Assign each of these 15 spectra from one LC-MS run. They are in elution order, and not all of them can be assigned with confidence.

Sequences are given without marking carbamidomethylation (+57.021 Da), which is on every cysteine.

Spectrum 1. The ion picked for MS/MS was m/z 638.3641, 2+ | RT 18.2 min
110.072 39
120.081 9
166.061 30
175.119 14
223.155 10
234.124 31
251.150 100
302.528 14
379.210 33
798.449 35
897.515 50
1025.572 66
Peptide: LHQVSGVVPSPR [high, 90%]
Chemical formula: C56H94N18O16; Bond coverage: 4 of 11
Annotated peaks: 175.119 = y(1) +R; 798.449 = y(8); 897.515 = y(9) +V; 1025.572 = y(10) +Q; 251.150 = b(2) +LH; 379.210 = b(3) +Q; 223.155 = a(2); 110.072 = immonium H

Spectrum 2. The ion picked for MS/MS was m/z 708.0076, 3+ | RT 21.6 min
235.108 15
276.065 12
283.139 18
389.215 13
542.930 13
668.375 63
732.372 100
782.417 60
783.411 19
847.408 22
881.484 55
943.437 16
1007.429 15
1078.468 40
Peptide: VKASNPNAVYACDPVM(ox)GNAK [high, 90%]
Chemical formula: C89H144N26O30S2; Bond coverage: 6 of 19
Annotated peaks: 389.215 = y(4); 732.372 = y(7) +PVM(ox); 1007.429 = y(9) +CD; 1078.468 = y(10) +A; 782.417 = b(8); 881.484 = b(9) +V; 668.375 = y(7)-CH4SO; 943.437 = y(9)-CH4SO; 235.108 = internal-YA; 276.065 = internal-CD; 283.139 = internal-PNA

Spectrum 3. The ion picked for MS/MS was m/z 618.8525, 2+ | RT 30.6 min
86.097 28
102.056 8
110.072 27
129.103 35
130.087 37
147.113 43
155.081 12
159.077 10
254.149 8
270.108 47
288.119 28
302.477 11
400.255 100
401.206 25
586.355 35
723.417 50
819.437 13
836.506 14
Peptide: ASEILHSVPGVK [very high, 99%]
Chemical formula: C55H93N15O17; Bond coverage: 7 of 11
Annotated peaks: 147.113 = y(1) +K; 400.255 = y(4) +PGV; 586.355 = y(6) +SV; 723.417 = y(7) +H; 836.506 = y(8) +L; 159.077 = b(2) +AS; 288.119 = b(3) +E; 401.206 = b(4) +I; 129.103 = y(1)-H2O; 130.087 = y(1)-NH3; 270.108 = b(3)-H2O; 819.437 = b(8)-H2O; 155.081 = internal-PG; 254.149 = internal-VPG; 86.097 = immonium L/I; 102.056 = immonium E; 110.072 = immonium H

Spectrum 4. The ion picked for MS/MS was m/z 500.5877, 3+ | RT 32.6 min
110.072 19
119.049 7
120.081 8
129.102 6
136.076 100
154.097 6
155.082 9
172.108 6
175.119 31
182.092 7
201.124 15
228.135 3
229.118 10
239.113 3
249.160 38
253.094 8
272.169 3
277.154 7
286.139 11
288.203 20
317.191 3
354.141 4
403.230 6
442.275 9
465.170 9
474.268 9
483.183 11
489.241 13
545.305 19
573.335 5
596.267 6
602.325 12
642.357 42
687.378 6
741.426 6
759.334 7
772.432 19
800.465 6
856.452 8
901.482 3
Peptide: YLETHDVPGAEIR [very high, 99%]
Chemical formula: C66H102N18O22; Bond coverage: 7 of 12
Annotated peaks: 175.119 = y(1) +R; 288.203 = y(2) +I; 545.305 = y(5) +GAE; 642.357 = y(6) +P; 741.426 = y(7) +V; 856.452 = y(8) +D; 277.154 = b(2) +YL; 759.334 = b(6); 249.160 = a(2); 155.082 = internal-PG; 239.113 = internal-TH; 253.094 = internal-HD; 354.141 = internal-THD; 483.183 = internal-ETHD; 110.072 = immonium H; 136.076 = immonium Y

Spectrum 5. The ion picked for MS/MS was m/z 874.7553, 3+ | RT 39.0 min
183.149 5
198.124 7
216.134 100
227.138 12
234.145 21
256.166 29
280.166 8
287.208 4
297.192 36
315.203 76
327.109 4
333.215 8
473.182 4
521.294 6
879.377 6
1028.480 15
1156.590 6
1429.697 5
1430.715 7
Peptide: SKVPSCQSGYVCLKDYTQSTVSK [high, 90%]
Chemical formula: C111H180N30O39S2; Bond coverage: 8 of 22
Annotated peaks: 234.145 = y(2) +SK; 333.215 = y(3) +V; 521.294 = y(5) +ST; 1028.480 = y(9); 1156.590 = y(10) +K; 1429.697 = y(12) +CL; 216.134 = b(2) +SK; 315.203 = b(3) +V; 198.124 = b(2)-H2O; 297.192 = b(3)-H2O; 287.208 = a(3); 473.182 = internal-PSCQ

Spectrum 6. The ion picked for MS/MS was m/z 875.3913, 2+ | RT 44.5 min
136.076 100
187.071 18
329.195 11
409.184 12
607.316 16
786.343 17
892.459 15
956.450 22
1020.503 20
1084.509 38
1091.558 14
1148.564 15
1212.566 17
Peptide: GEYSTGAGAGIDVYSM(ox)R [high, 90%]
Chemical formula: C73H112N20O28S; Bond coverage: 6 of 16
Annotated peaks: 409.184 = y(3) +SM(ox)R; 786.343 = y(6) +DVY; 956.450 = y(8) +GI; 1084.509 = y(10) +GA; 1212.566 = y(12) +GA; 187.071 = b(2) +GE; 607.316 = y(5)-CH4SO; 1020.503 = y(10)-CH4SO; 1148.564 = y(12)-CH4SO; 136.076 = immonium Y

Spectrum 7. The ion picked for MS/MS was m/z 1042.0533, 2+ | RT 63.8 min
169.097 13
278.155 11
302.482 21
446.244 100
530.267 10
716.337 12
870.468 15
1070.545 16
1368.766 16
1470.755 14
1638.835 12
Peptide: SVAYHGTPQGALAITGIPAMK [low, 60%]
Annotated peaks: 278.155 = y(2) +MK; 446.244 = y(4) +PA; 716.337 = b(7); 169.097 = b(2)-H2O

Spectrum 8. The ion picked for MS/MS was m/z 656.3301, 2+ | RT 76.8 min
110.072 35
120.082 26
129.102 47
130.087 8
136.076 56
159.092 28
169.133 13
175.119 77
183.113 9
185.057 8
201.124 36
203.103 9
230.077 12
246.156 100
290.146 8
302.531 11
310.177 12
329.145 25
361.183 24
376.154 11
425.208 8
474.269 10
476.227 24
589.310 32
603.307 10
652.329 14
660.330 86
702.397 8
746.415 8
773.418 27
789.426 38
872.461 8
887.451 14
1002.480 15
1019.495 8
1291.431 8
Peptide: (pyro)-QVVDNLGEIDAR [very high, 99%]
Chemical formula: C55H90N16O21; Bond coverage: 9 of 11
Annotated peaks: 175.119 = y(1) +R; 246.156 = y(2) +A; 361.183 = y(3) +D; 474.269 = y(4) +I; 603.307 = y(5) +E; 660.330 = y(6) +G; 773.418 = y(7) +L; 887.451 = y(8) +N; 1002.480 = y(9) +D; 310.177 = b(3) +(pyro)-QVV; 425.208 = b(4) +D; 652.329 = b(6) +NL; 183.113 = a(2); 230.077 = internal-DN; 329.145 = internal-VDN
Likely interfering peptide: DLM(ox)M(ox)SILWDR, charge 2, m/z 656.30; its peaks: 290.146 = y(2); 376.154 = b(3); 476.227 = y(3); 589.310 = y(4); 702.397 = y(5); 789.426 = y(6)

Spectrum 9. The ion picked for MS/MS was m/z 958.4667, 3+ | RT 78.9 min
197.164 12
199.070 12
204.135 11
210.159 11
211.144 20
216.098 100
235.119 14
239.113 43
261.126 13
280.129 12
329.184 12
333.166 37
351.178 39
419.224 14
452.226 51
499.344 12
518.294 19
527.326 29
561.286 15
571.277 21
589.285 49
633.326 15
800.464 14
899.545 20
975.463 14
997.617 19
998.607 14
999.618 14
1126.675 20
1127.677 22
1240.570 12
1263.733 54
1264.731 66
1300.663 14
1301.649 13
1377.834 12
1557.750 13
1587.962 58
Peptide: NVHTHPTLSEALQEGFHGLAGHM(ox)INF [high, 90%]
Chemical formula: C127H189N37O38S; Bond coverage: 7 of 25
Annotated peaks: 280.129 = y(2) +NF; 975.463 = y(9); 351.178 = b(3) +NVH; 452.226 = b(4) +T; 589.285 = b(5) +H; 1300.663 = b(12); 1557.750 = b(14) +QE; 333.166 = b(3)-H2O; 571.277 = b(5)-H2O; 561.286 = a(5)

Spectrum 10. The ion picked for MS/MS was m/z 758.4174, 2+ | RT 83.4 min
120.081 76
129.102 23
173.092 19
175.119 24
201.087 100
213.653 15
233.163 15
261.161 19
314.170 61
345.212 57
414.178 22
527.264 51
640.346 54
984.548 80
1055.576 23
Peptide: AELFAPGMQIIPTK [high, 90%]
Chemical formula: C70H114N16O19S; Bond coverage: 5 of 13
Annotated peaks: 345.212 = y(3) +PTK; 984.548 = y(9); 1055.576 = y(10) +A; 201.087 = b(2) +AE; 314.170 = b(3) +L; 129.102 = y(1)-H2O; 173.092 = a(2); 233.163 = internal-LF-CO; 261.161 = internal-LF; 414.178 = internal-PGMQ; 527.264 = internal-PGMQI; 640.346 = internal-PGMQII; 120.081 = immonium F

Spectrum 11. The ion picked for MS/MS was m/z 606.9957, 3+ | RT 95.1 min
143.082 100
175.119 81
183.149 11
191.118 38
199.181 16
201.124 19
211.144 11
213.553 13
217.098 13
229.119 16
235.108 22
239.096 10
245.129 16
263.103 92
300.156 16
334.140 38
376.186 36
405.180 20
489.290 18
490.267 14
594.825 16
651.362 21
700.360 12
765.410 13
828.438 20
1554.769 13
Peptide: AAFDLLTELGAVEASRR [high, 90%]
Chemical formula: C79H131N23O26; Bond coverage: 7 of 16
Annotated peaks: 175.119 = y(1) +R; 489.290 = y(4) +ASR; 594.825 = y(11)++; 651.362 = y(12)++ +L; 765.410 = y(14)++ +DL; 143.082 = b(2) +AA; 405.180 = b(4) +FD; 828.438 = y(8)-NH3; 201.124 = internal-DL-CO; 229.119 = internal-DL; 235.108 = internal-FD-CO; 263.103 = internal-FD; 300.156 = internal-ELG; 334.140 = internal-AFD; 376.186 = internal-FDL

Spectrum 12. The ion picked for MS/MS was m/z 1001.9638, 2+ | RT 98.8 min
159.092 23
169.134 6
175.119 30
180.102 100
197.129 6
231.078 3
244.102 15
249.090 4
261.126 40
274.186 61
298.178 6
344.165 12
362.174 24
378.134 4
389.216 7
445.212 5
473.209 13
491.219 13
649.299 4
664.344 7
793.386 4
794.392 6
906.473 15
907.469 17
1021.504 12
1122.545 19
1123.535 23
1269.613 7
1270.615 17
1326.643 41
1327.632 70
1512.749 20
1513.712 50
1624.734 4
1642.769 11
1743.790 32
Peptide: LM(ox)TEWGFTDLEFQDVR [very high, 99%]
Chemical formula: C90H131N21O29S; Bond coverage: 13 of 15
Annotated peaks: 175.119 = y(1) +R; 274.186 = y(2) +V; 389.216 = y(3) +D; 664.344 = y(5) +FQ; 793.386 = y(6) +E; 906.473 = y(7) +L; 1021.504 = y(8) +D; 1122.545 = y(9) +T; 1269.613 = y(10) +F; 1326.643 = y(11) +G; 261.126 = b(2) +LM(ox); 362.174 = b(3) +T; 491.219 = b(4) +E; 1624.734 = y(13)-NH3; 197.129 = b(2)-CH4SO; 298.178 = b(3)-CH4SO; 344.165 = b(3)-H2O; 473.209 = b(4)-H2O; 249.090 = internal-M(ox)T; 378.134 = internal-M(ox)TE; 159.092 = immonium W; 907.469 = y(7) isotope

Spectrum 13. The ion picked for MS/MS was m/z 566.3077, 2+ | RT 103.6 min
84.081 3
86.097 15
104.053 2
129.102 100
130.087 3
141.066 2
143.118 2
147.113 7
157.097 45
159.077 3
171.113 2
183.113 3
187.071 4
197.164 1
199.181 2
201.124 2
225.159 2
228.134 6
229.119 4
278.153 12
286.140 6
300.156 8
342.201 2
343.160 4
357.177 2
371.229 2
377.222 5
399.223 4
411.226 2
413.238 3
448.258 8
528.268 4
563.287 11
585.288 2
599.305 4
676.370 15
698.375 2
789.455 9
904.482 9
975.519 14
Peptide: GVADLLDAVMK [very high, 99%]
Chemical formula: C49H86N12O16S; Bond coverage: 9 of 10
Annotated peaks: 147.113 = y(1) +K; 278.153 = y(2) +M; 377.222 = y(3) +V; 448.258 = y(4) +A; 563.287 = y(5) +D; 676.370 = y(6) +L; 789.455 = y(7) +L; 904.482 = y(8) +D; 975.519 = y(9) +A; 157.097 = b(2) +GV; 228.134 = b(3) +A; 343.160 = b(4) +D; 130.087 = y(1)-NH3; 129.102 = a(2); 143.118 = internal-VA-CO; 159.077 = internal-AD-CO; 171.113 = internal-VA; 187.071 = internal-AD; 201.124 = internal-DL-CO; 229.119 = internal-DL; 286.140 = internal-VAD; 300.156 = internal-ADL; 342.201 = internal-DLL; 399.223 = internal-VADL; 413.238 = internal-ADLL; 84.081 = immonium K-NH3; 86.097 = immonium L/I; 104.053 = immonium M

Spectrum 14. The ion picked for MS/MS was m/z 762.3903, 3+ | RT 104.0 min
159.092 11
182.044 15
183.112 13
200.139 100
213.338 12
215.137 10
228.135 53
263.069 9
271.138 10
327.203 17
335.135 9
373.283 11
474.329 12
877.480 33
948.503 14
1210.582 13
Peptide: NLVGNYITSLDM(ox)AGCSVTLLK [high, 90%]
Chemical formula: C98H165N25O33S2; Bond coverage: 6 of 20
Annotated peaks: 373.283 = y(3) +LLK; 474.329 = y(4) +T; 877.480 = y(8); 1210.582 = y(11) +DM(ox)A; 228.135 = b(2) +NL; 327.203 = b(3) +V; 200.139 = a(2); 263.069 = internal-DM(ox); 271.138 = internal-VGN; 335.135 = internal-GNY

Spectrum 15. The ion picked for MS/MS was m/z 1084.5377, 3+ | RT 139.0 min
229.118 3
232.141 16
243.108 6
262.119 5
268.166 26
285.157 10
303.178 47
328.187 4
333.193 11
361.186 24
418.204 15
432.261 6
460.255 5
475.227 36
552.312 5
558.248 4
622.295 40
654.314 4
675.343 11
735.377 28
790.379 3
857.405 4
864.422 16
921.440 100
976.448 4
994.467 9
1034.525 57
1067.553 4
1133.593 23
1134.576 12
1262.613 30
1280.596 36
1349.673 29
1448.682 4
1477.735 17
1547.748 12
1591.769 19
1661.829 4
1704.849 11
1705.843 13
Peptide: VGGFVGSADGFTGQPAVINGASEVLGEIFGDAGR [very high, 99%]
Chemical formula: C143H219N39O48; Bond coverage: 21 of 33
Annotated peaks: 232.141 = y(2) +GR; 303.178 = y(3) +A; 418.204 = y(4) +D; 475.227 = y(5) +G; 622.295 = y(6) +F; 735.377 = y(7) +I; 864.422 = y(8) +E; 921.440 = y(9) +G; 1034.525 = y(10) +L; 1133.593 = y(11) +V; 1349.673 = y(13) +SE; 1477.735 = y(15) +GA; 1591.769 = y(16) +N; 1704.849 = y(17) +I; 361.186 = b(4); 460.255 = b(5) +V; 675.343 = b(8) +GSA; 790.379 = b(9) +D; 994.467 = b(11) +GF; 1280.596 = b(14) +TGQ; 1448.682 = b(16) +PA; 1547.748 = b(17) +V; 976.448 = b(11)-H2O; 333.193 = a(4); 432.261 = a(5); 229.118 = internal-EV; 243.108 = internal-NGA; 262.119 = internal-GGF; 268.166 = internal-PAV; 285.157 = internal-ING; 552.312 = internal-PAVING; 1705.843 = y(17) isotope

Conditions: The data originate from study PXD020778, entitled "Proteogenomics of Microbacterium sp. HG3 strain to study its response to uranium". Organism of origin: Microbacterium sp. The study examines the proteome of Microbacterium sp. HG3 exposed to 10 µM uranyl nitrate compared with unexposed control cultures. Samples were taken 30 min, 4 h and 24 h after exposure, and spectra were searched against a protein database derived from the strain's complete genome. Sample details: strain: HG3. Digestion of the proteins employed trypsin. The data come from Q Exactive HF.